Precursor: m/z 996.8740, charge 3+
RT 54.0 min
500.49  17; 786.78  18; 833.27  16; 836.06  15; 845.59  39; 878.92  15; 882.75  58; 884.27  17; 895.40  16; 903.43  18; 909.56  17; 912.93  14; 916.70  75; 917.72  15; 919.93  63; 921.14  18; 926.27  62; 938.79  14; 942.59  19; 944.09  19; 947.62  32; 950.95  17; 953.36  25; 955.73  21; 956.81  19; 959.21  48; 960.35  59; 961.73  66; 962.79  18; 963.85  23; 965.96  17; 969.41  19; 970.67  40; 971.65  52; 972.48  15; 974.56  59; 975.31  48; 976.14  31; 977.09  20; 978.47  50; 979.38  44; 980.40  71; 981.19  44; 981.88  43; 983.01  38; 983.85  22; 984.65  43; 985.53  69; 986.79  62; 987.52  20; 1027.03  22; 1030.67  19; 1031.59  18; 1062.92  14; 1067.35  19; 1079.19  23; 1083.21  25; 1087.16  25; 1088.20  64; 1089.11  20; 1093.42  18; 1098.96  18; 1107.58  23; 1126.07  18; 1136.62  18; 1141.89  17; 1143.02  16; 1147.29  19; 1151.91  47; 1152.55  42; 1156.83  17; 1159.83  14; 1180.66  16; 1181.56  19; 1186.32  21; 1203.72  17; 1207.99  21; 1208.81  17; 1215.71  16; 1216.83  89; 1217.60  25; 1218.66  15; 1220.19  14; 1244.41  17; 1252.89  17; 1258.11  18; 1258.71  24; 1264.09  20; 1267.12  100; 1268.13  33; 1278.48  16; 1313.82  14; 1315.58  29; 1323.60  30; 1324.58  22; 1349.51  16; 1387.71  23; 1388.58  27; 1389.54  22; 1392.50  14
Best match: ITELTEENVKFIIENTDLAVANSIRR
Probability correct: 90%
Modified residues: none | Molecular formula: C130H218N36O44 | Monoisotopic mass: 2987.5928 Da | Cleavages seen: 9 of 25 | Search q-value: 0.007 | Measured neutral mass: 2987.600 Da
Fragment matches: 1267.12: y_22++ | 916.70: y_16++ | 980.40: y_17++ | 882.75: y_23+++ | 959.21: y_25+++ | 1151.91: y_20++ | 1323.60: y_23++ | 1087.16: y_19++ | 1387.71: y_24++ | 1215.71: y_11

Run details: The origin of the sample is Mus musculus. Recorded for this sample: run type: fraction series; material: bone marrow-derived macrophage conditioned medium; medium: serum-free medium; time: 24 hours culture; extract: SDS-PAGE gel slices, in-gel trypsin digest. Protease used: trypsin. Instrument used: LTQ Orbitrap. MS2 resolution: low (0.5 m/z tolerance).